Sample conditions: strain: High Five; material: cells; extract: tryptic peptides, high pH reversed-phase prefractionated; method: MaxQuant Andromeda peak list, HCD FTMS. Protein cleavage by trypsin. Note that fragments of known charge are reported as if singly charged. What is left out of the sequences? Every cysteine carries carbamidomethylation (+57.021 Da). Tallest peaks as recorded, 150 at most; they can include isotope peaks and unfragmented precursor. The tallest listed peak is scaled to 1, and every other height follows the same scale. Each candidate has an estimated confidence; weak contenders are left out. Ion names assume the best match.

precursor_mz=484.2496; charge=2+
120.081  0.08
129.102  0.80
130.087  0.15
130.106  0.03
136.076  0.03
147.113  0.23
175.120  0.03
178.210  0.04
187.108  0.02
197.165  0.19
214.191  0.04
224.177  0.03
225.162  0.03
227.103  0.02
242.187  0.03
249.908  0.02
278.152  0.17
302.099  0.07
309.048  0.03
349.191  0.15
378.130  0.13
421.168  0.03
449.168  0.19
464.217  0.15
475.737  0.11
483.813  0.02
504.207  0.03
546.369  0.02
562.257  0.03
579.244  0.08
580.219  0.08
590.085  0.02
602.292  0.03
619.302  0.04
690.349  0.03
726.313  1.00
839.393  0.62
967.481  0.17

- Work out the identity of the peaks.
  - 120.081: immonium F
- 129.102: y1-H2O
- 130.087: y1-NH3
- 130.106: y1-H2O M+1
- 147.113: y1
- 214.191: a2
- 224.177: b2-H2O
- 225.162: b2-NH3
- 242.187: b2
- 278.152: y2
- 302.099: int. DDA
- 349.191: y3
- 378.130: int. FDD
- 449.168: int. FDDA
- 464.217: y4
- 475.737: precursor-NH3 2+
- 579.244: y5
- 619.302: b5
- 690.349: b6
- 726.313: y6
- 839.393: y7

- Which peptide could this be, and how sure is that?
  KIFDDAMK
Reliability: 0.90
Alternatives: KLFDDAMK (confidence 0.05)
The sequence fits with Ile and with Leu.

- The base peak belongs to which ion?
  m/z 726.313 is identified as y6, representing the last 6 residues (FDDAMK), charge 1+.